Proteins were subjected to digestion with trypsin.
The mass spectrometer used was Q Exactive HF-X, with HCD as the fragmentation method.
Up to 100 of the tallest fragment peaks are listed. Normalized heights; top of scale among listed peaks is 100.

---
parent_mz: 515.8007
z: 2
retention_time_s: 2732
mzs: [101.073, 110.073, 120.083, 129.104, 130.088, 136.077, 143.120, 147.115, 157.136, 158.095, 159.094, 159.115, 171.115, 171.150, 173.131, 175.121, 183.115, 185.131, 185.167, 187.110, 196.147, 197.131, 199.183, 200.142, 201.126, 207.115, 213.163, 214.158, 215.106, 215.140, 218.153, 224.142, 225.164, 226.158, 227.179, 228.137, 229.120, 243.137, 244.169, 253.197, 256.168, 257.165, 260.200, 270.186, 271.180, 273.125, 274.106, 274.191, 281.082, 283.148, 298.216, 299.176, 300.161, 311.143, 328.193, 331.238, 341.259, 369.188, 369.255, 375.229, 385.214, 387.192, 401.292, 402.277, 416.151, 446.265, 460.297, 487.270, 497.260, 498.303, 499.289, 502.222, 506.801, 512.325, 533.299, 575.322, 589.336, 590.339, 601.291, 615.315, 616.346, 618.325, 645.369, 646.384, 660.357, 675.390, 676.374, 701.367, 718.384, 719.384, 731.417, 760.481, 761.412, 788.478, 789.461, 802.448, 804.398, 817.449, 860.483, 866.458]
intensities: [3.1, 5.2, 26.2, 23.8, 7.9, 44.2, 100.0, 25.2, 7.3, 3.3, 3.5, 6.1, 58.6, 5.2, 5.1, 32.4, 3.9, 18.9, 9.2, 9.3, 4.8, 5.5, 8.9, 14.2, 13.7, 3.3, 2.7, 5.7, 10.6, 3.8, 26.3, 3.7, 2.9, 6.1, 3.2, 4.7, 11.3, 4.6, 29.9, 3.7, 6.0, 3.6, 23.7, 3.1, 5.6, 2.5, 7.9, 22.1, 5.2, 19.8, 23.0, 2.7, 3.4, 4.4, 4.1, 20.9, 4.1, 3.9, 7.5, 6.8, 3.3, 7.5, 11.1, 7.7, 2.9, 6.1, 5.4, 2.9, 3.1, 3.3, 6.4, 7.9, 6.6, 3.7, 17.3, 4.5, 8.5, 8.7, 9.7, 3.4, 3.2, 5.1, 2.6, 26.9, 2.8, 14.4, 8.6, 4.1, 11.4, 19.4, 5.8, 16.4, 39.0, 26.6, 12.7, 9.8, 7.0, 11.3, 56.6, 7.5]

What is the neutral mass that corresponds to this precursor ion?
First m/z − 1.00728, then × 2: 1029.587 Da.

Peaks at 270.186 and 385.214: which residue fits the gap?
The peaks are 115.028 apart, matching aspartate (D) with residue mass 115.027.

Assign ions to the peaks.
y1-H2O+ 129.104, y1-NH3+ 130.088, a2+ 143.120, y1+ 147.115, b2+ 171.115, y2+ 260.200, b3+ 270.186, int(SAD) 274.106, int(ADI) 300.161, int(VDL) 328.193, y3+ 375.229, b4+ 385.214, int(DLSA) 387.192, y4+ 446.265, b5+ 498.303, y5+ 533.299, y6+ 646.384, y7+ 761.412, y8+ 860.483

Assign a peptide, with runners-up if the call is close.
AVVDLSADIK
Certainty: 0.99
Competing matches: none in contention
Further peaks fit a co-eluting peptide: QLLTDLATR/2 at m/z 515.81, with y1+ 175.121, y4+ 460.297, y5+ 575.322, y6+ 676.374, y7+ 789.461